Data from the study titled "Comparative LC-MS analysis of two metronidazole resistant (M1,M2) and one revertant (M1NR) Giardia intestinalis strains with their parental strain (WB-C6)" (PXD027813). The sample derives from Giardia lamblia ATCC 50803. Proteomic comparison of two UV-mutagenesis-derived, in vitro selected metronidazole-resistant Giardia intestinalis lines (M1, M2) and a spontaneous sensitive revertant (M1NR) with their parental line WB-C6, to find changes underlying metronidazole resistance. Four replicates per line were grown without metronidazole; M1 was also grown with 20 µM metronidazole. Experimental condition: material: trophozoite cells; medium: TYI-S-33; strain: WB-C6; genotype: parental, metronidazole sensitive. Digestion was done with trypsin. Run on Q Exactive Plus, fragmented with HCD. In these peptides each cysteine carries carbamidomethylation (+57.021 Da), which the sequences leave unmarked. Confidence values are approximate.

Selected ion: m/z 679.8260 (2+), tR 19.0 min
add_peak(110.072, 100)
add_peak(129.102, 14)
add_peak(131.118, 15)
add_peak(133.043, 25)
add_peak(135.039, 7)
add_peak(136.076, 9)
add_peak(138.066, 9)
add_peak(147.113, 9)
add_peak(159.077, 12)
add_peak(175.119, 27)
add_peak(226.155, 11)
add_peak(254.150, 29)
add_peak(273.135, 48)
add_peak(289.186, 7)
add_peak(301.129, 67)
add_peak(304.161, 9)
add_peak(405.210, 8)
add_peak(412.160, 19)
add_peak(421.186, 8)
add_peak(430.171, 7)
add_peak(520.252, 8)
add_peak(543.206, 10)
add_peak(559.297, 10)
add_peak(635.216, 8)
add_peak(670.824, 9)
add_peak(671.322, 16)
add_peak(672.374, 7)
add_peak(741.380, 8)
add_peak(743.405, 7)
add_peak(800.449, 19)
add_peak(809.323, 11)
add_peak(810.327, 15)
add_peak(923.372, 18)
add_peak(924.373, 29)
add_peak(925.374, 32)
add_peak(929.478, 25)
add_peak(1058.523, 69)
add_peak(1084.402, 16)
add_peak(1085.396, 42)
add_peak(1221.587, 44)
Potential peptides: {"HYEEGAIQQQR": "very strong, 99%"}
Formula: C57H87N19O20
Monoisotopic mass: 1357.6375 Da
Error: -0.0 ppm
Intensity explained: 54%
Protein: Uncharacterized protein (GL50803_0016353, A8B686)
Position in protein: 596-606
Precursor neutral mass: 1357.637 Da
Order taken from the database: E4-A6
Interpreted peaks:
y1	175.119
y4	559.297
y5	672.374
y8	929.478
y9	1058.523
y10	1221.587
b2	301.129
b3	430.171
b3-H2O	412.160
a2	273.135
prec-H2O++	670.824
prec-NH3++	671.322
immonium H	110.072
immonium Y	136.076